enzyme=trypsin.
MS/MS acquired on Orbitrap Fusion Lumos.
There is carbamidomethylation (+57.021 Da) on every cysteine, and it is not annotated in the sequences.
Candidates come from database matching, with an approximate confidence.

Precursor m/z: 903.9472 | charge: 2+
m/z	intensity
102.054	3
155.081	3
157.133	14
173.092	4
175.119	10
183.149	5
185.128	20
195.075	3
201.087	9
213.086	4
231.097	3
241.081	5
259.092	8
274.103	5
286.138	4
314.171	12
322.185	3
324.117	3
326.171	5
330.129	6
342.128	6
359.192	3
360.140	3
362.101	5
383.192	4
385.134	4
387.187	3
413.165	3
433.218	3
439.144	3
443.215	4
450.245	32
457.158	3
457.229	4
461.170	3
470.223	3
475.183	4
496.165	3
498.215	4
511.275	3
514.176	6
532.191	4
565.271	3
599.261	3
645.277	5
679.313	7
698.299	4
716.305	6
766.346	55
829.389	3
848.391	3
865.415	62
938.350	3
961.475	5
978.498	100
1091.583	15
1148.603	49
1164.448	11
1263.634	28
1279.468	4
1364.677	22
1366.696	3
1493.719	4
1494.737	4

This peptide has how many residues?
16 amino acid residues.

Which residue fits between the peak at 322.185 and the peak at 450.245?
A residue mass of 128.059, that of glutamine (Q), matches the observed gap of 128.060.

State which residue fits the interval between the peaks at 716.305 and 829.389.
gap=113.084; residue=leucine or isoleucine (L/I); residue mass=113.084

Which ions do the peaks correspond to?
978.498 y8, 865.415 y7, 766.346 y6, 1148.603 y10, 450.245 y3, 1263.634 y11, 1364.677 y12, 185.128 b2, 1091.583 y9, 157.133 a2, 314.171 b3, 175.119 y1, 201.087 int(AE), 259.092 int(EE), 679.313 y5, 330.129 int(AEE), 716.305 b7, 342.128 int(EET-H2O), 241.081 int(EE-H2O), 274.103 int(TDG), 961.475 y8-NH3, 286.138 int(DGI), 213.086 int(ET-H2O), 698.299 b7-H2O, 443.215 b4, 173.092 int(AE-CO), 1493.719 y13, 565.271 y4, 231.097 int(ET), 102.054 imm. E, 387.187 int(TDGI), 848.391 y7-NH3, 829.389 b8, 322.185 y2, 360.140 int(EET), 433.218 y3-NH3

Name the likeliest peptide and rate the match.
1. LAEETDGIIVSNDQFR (99%)

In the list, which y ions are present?
y1, y2, y3, y4, y5, y6, y7, y8, y9, y10, y11, y12 and y13.

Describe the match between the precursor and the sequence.
The calculated m/z equals 903.9471; accordingly, the error equals +0.2 ppm.

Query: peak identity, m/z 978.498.
m/z 978.498 is identified as y8, representing the last 8 residues (IVSNDQFR), charge 1+.

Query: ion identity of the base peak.
The ion at m/z 978.498 is y8, corresponding to the last 8 residues (IVSNDQFR), charge 1+.